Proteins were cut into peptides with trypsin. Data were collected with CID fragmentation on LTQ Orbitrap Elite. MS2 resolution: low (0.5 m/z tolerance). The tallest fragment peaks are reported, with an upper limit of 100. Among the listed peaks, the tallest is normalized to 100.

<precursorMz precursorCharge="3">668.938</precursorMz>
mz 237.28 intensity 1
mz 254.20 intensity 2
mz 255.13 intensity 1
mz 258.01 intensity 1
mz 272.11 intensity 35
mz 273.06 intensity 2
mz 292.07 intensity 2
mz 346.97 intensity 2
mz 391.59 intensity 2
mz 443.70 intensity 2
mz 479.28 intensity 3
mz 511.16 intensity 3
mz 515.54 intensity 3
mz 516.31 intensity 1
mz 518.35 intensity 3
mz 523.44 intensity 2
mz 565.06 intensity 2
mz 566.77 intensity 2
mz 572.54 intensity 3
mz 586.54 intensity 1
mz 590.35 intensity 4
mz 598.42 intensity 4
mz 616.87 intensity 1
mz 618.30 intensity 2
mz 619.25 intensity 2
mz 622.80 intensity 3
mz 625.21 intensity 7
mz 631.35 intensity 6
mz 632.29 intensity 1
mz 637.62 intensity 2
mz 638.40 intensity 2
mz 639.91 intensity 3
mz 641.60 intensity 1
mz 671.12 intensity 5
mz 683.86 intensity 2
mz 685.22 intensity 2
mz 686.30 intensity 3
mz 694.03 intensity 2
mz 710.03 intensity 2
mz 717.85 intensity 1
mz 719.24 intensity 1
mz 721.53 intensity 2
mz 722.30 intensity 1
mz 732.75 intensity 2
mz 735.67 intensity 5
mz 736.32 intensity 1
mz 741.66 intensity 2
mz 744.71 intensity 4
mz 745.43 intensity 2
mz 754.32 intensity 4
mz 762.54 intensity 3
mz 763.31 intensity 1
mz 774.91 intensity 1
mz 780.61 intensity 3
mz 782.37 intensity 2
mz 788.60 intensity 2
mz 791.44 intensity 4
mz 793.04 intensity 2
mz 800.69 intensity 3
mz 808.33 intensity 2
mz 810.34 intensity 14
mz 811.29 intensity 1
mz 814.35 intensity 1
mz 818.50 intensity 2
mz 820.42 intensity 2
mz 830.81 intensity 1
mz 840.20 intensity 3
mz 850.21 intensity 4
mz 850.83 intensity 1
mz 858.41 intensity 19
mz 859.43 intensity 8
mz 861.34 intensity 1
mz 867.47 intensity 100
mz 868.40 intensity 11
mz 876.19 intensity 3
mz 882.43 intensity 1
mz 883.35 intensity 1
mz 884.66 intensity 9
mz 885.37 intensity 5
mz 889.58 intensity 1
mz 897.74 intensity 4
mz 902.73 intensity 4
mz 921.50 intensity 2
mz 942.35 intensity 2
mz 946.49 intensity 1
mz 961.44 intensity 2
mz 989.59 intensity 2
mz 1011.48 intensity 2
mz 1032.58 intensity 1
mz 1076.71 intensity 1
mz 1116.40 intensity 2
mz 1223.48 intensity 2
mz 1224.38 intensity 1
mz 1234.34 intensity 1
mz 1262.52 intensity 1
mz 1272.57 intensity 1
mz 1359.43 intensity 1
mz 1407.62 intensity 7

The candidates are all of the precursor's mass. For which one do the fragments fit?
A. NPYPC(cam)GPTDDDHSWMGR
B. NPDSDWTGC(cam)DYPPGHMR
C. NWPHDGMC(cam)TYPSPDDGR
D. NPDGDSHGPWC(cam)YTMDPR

D, NPDGDSHGPWC(cam)YTMDPR. b and y ions with a match: 3 for A, 6 for B, 5 for C and 18 for D.

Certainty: 99%
Fragment matches: {"y_2-18": 254.20, "y_2": 272.11, "y_4": 518.35, "y_14^2+": 840.20, "b_15-18^2+": 858.41, "b_15^2+": 867.47, "y_15^2+": 897.74, "b_11": 1223.48, "b_11 13C": 1224.38}